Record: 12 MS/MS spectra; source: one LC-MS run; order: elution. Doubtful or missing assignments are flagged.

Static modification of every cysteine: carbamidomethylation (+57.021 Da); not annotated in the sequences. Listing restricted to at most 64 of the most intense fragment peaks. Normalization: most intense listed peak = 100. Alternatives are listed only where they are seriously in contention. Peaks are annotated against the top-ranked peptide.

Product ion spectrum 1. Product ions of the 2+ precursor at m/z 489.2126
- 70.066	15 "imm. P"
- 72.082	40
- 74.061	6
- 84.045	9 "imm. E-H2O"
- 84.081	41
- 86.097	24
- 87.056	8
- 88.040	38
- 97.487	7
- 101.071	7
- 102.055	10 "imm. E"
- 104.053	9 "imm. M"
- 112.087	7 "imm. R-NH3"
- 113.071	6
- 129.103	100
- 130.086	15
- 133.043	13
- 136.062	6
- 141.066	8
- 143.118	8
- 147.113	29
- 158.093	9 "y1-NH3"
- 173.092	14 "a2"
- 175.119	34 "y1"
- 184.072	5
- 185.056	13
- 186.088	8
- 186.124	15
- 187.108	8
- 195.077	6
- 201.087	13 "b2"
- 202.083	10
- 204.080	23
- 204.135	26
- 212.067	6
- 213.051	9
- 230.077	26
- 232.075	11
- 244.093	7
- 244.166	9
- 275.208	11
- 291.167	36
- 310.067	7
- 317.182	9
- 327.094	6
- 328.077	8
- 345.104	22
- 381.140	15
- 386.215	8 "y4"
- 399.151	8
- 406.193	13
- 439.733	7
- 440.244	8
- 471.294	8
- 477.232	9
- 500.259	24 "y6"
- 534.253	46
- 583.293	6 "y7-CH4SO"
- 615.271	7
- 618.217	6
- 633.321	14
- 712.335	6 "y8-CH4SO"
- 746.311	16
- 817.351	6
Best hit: AEEM[+15.9949]GGPGGR with an M+1 precursor, weak

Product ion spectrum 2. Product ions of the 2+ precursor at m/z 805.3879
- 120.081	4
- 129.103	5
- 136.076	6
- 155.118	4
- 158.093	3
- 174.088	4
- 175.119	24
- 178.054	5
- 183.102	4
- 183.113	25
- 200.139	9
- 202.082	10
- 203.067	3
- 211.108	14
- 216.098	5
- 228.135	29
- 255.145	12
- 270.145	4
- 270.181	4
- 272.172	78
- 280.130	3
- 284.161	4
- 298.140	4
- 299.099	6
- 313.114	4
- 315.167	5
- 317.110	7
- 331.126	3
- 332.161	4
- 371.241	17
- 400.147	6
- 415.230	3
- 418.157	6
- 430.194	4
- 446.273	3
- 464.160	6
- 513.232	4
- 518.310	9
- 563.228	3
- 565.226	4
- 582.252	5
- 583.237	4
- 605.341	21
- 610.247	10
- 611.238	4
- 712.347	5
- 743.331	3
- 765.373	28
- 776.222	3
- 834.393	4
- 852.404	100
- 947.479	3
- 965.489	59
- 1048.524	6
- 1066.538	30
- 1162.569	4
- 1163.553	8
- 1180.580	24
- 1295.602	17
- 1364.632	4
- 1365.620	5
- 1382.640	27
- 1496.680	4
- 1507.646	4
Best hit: unassigned

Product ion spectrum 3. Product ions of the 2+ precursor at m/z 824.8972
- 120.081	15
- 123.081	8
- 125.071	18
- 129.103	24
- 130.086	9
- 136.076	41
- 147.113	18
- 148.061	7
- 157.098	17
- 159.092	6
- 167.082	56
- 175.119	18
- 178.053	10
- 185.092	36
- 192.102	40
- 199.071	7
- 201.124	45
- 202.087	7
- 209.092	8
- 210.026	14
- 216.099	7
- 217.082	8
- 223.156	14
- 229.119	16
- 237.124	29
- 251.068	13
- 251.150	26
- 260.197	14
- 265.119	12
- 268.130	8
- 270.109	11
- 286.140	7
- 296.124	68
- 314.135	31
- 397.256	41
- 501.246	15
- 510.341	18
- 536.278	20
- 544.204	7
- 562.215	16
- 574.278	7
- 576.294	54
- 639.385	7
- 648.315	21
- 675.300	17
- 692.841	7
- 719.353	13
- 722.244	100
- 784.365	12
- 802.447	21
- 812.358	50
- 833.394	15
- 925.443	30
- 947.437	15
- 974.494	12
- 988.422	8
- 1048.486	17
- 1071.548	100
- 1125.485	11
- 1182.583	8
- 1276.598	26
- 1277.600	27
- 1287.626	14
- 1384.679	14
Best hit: unknown

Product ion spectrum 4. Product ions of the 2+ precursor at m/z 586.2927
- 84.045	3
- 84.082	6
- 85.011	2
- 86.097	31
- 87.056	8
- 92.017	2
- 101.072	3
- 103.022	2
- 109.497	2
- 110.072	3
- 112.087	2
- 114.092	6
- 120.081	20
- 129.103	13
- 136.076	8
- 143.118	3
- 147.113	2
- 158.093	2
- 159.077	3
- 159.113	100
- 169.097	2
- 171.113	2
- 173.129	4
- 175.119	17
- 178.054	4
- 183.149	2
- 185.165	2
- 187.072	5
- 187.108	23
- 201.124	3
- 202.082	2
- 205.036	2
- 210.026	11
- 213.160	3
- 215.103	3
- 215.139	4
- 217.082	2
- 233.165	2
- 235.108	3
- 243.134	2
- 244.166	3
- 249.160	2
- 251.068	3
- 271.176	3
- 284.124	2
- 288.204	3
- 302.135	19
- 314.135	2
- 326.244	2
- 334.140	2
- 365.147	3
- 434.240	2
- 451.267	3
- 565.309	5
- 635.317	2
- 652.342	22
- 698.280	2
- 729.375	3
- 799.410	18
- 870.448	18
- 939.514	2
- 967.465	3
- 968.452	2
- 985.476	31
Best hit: none found

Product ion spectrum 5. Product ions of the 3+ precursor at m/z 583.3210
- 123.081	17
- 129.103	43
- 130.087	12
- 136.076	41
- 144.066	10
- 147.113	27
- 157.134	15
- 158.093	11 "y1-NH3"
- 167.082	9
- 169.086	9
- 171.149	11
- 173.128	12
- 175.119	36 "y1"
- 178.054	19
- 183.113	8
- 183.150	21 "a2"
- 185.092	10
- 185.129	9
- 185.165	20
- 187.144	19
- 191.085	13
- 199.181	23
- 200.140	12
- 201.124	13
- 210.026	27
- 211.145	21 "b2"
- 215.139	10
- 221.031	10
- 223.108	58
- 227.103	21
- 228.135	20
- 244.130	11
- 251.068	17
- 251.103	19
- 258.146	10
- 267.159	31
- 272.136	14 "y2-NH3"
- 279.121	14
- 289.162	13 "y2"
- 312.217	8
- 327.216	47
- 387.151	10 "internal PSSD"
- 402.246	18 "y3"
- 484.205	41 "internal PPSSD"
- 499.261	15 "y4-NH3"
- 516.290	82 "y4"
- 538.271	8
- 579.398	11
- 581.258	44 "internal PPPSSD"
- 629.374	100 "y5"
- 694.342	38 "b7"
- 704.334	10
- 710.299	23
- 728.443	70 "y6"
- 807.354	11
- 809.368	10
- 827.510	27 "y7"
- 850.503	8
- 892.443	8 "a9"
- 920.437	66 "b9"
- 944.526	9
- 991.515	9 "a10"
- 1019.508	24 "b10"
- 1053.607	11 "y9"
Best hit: LPPPSSDPEVVLNLNR with an M+1 precursor, very strong
Modified residues: none
Share of listed intensity explained: 48%

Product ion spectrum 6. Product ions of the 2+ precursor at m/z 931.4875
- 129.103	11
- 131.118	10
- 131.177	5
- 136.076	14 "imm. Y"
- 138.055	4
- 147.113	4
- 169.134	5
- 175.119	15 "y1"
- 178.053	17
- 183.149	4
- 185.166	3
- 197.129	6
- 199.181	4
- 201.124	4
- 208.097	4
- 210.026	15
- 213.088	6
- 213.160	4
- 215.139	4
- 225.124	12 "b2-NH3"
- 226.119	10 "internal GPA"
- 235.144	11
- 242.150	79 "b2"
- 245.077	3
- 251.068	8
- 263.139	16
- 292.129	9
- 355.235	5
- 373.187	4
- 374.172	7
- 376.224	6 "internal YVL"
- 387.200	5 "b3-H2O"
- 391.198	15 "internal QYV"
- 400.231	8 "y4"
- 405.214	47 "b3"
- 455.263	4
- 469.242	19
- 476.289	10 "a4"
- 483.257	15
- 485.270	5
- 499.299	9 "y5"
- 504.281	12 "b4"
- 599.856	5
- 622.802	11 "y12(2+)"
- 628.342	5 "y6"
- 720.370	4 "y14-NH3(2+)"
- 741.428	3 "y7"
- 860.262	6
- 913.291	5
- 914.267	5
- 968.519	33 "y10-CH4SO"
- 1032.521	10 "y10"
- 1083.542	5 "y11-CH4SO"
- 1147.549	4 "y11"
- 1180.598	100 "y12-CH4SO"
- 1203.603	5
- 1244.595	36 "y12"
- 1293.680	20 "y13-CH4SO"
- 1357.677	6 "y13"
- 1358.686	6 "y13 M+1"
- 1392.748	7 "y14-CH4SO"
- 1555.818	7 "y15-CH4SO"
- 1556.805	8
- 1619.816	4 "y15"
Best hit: IQYVLPDGSM[+15.9949]LEVGPAR with an M+1 precursor, very strong
Modified residues: oxidation on M10
Share of listed intensity explained: 67%

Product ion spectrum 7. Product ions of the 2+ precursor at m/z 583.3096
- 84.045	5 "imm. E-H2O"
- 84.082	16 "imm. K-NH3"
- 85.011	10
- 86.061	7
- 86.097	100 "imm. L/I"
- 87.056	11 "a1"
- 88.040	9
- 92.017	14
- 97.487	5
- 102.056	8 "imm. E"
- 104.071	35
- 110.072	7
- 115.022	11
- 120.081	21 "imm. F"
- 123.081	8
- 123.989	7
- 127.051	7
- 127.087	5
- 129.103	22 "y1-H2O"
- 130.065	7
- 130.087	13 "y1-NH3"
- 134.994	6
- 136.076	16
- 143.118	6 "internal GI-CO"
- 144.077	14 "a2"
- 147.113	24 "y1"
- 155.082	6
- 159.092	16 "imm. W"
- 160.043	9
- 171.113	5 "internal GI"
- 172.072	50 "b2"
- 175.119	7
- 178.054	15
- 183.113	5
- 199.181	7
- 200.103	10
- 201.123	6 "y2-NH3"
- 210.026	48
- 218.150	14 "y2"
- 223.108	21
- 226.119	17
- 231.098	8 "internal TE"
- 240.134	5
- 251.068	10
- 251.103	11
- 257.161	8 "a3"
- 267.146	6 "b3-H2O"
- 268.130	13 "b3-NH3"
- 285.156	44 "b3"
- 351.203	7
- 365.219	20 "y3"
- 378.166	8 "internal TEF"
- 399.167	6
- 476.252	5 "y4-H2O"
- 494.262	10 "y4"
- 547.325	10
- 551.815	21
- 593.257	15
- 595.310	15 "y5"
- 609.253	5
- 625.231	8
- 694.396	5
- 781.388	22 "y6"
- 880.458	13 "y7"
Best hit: NGIVWTEFAK with an M+1 precursor, very strong
Modified residues: none
Share of listed intensity explained: 56%

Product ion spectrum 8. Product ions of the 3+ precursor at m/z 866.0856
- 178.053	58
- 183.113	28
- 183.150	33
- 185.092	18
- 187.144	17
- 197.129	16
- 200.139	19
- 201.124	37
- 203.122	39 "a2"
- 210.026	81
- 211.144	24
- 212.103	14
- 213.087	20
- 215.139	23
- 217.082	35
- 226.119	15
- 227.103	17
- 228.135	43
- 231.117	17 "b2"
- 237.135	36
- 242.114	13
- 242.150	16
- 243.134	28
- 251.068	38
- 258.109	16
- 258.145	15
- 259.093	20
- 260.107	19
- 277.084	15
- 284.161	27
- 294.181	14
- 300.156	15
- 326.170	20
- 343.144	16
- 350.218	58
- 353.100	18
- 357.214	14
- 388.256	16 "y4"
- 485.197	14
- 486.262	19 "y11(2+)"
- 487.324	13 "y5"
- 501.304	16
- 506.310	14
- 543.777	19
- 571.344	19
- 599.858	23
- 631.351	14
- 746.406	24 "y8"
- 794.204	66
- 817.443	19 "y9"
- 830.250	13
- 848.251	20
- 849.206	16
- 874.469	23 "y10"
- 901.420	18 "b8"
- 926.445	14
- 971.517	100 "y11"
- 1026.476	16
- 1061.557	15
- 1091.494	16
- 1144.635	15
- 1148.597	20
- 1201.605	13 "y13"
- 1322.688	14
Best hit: MVEEPLMAAYCVTEPGAGSDVAGIK with an M+1 precursor, strong
Modified residues: only the fixed ones
Share of listed intensity explained: 20%

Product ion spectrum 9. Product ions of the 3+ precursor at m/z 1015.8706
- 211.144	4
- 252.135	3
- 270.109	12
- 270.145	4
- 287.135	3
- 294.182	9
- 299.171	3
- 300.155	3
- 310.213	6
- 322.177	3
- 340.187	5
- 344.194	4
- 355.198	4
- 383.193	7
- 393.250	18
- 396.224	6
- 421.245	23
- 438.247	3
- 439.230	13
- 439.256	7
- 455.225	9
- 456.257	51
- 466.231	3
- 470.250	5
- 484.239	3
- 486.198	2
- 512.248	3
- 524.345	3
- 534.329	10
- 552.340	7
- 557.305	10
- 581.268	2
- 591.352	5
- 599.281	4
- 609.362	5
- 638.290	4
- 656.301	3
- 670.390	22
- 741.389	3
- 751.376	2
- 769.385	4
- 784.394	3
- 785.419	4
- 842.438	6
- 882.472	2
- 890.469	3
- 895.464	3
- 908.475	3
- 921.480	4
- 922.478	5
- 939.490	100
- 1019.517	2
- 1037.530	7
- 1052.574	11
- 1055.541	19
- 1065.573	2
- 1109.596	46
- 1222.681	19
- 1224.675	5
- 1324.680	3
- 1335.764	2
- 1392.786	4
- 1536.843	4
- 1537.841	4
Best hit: not identified

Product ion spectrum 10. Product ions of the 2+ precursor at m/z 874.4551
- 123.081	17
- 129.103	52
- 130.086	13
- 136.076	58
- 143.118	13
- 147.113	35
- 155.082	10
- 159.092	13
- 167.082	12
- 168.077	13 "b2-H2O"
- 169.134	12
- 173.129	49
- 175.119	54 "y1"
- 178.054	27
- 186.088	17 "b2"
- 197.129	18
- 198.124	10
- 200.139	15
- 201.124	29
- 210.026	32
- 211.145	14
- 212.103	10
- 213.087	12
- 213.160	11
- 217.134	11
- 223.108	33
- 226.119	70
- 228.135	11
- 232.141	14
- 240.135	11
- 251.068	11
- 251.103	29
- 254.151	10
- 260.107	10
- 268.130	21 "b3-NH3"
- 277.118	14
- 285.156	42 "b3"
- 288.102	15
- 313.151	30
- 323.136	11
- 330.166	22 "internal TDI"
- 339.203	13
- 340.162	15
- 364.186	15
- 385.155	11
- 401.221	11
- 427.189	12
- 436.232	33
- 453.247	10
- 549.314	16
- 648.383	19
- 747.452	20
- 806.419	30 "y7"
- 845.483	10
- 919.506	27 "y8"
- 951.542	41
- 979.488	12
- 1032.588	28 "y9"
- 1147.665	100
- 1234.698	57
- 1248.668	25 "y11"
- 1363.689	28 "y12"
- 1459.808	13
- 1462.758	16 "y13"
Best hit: QGVVDTDILSVMNSIR with an M+1 precursor, strong
Modified residues: none
Share of listed intensity explained: 22%

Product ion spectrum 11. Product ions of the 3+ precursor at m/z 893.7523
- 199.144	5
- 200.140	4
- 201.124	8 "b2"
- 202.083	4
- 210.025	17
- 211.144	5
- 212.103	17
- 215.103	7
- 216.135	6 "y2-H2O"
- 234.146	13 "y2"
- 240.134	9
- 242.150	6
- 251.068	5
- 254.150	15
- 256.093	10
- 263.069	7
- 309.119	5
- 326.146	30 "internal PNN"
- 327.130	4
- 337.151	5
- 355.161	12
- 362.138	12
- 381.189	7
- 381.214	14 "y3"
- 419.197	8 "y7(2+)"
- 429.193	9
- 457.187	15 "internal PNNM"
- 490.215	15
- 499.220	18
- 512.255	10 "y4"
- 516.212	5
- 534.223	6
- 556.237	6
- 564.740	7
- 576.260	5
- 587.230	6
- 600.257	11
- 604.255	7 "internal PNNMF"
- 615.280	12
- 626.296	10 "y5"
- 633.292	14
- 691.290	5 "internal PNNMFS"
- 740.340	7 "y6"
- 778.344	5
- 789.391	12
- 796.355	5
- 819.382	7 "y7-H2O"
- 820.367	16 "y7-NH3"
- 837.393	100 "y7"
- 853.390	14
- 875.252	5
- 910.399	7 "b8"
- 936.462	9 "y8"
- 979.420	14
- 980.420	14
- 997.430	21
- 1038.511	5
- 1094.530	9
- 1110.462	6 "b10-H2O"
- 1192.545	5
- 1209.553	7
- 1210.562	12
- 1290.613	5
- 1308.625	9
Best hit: TVMDVYNSM[+15.9949]AKVVDSSVPNNMFSK, moderate / TVM[+15.9949]DVYNSMAKVVDSSVPNNMFSK, very weak
These differ only in where the modification sits.

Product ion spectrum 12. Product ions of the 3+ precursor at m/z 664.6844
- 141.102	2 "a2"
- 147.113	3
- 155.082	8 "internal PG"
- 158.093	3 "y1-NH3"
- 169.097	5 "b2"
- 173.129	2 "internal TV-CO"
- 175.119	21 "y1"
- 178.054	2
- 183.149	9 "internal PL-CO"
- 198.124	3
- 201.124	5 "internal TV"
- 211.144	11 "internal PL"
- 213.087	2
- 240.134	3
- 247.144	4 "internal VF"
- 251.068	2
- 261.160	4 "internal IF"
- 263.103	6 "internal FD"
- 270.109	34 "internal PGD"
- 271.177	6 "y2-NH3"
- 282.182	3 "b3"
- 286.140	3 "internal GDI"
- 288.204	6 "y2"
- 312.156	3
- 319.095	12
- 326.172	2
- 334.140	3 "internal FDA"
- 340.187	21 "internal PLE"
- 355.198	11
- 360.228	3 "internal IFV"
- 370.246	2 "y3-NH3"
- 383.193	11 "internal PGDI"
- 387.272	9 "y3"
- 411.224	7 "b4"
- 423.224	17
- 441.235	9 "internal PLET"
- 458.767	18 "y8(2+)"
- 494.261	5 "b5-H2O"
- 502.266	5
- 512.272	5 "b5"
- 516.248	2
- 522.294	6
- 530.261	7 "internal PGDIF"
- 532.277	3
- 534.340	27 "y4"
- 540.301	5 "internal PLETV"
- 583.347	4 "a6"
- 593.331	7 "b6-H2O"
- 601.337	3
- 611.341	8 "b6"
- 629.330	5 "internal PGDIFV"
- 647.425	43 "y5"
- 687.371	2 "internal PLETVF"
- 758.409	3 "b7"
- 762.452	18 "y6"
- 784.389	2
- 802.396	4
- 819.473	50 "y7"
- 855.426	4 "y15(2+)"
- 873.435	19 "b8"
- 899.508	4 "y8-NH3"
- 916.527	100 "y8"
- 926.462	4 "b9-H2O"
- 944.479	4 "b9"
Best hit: APLETVFDAMPGDIFVLR with an M+1 precursor, strong
Modified residues: none
Share of listed intensity explained: 86%

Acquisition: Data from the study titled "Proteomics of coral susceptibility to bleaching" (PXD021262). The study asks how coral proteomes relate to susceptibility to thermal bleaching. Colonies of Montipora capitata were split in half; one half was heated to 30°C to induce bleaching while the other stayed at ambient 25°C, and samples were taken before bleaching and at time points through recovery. Coral tissue and skeleton crushed, sonicated in 6 M urea, reduced (TCEP), alkylated (IAA), trypsin digested, C18 desalted with PRTC standard; 90 min 5–35% acetonitrile gradient on 40 cm C18 column, Q Exactive HF, DDA. Sample conditions: organism: Montipora capitata; material: coral tissue and skeletal matrix. Digestion enzyme: trypsin. Fragmentation = HCD.